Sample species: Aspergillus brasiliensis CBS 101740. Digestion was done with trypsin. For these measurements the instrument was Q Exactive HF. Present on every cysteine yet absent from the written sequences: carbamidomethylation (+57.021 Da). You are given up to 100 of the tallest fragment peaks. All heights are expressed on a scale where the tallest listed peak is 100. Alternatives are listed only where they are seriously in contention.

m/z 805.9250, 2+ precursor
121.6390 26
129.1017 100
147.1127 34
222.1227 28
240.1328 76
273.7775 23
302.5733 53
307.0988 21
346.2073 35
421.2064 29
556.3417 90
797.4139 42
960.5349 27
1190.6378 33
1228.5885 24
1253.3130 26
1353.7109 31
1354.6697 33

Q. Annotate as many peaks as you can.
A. 129.1017 (y1-H2O), 147.1127 (y1), 240.1328 (b2-H2O), 346.2073 (y3), 421.2064 (b3), 556.3417 (y5), 797.4139 (prec-NH3++), 960.5349 (y8), 1190.6378 (y10), 1353.7109 (y11)

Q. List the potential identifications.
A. EKYTEEFKPIAQK
How sure: 99%

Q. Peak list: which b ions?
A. b3.

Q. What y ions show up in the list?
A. y1, y3, y5, y8, y10 and y11.